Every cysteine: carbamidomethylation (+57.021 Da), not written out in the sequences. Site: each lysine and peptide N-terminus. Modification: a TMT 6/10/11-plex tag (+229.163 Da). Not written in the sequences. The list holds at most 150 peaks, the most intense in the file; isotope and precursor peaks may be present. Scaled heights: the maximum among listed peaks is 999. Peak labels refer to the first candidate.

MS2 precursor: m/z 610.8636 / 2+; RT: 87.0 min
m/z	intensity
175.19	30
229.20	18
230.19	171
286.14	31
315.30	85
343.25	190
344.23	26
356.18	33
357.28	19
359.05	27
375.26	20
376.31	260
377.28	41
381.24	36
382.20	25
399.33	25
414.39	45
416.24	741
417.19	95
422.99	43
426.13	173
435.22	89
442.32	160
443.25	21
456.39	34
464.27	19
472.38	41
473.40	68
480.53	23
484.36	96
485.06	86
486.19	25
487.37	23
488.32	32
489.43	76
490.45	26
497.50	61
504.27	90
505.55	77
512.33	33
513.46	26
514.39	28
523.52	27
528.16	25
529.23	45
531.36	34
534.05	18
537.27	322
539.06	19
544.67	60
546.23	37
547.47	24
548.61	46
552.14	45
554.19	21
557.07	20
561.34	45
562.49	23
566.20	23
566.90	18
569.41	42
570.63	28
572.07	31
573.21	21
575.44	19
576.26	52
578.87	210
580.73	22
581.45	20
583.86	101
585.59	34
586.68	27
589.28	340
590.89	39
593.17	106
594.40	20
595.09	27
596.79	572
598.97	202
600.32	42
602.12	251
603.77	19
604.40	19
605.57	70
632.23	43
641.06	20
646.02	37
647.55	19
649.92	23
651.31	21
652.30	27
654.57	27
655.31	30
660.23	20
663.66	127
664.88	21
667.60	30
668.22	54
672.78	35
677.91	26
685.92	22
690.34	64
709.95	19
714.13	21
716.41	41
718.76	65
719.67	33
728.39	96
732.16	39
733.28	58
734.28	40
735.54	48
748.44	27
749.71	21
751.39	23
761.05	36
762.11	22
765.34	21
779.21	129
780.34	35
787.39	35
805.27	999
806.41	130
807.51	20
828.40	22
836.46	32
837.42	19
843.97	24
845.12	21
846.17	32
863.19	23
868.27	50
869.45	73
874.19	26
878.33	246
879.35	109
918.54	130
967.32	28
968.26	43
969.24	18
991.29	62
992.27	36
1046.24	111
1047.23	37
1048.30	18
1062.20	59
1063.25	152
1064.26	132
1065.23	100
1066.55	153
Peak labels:
315.30 → a1
343.25 → b1
416.24 → y3
417.19 → y3 13C
442.32 → b2
443.25 → b2 13C
561.34 → a3
589.28 → b3
632.23 → y5
690.34 → b4
779.21 → y6
780.34 → y6 13C
787.39 → b5-H2O
805.27 → b5
806.41 → b5 13C
878.33 → y7
879.35 → y7 13C
918.54 → b6
Peptide: LVFTDLQR
Confidence: near certain, 99%
Lower-ranked matches: none in contention
Modified residues: only the fixed ones | Formula: C53[13C]4H94N13[15N]O15 | Precursor error: -0.1 ppm | Intensity explained: 33% | Bonds covered: 6 of 7 | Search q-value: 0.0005 | Order not fixed by the main ion series: Q7-R8

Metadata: The material is from Homo sapiens. Sample details: run type: fraction series; material: hiPSC-derived pancreatic endocrine cells and adult pancreatic islets (mixed in TMT pool); extract: basic pH reversed-phase peptide fraction. Cleavage enzyme: trypsin. How were the spectra acquired? On Orbitrap Fusion, using CID. Fragment masses are of low resolution, good to about 0.5 m/z.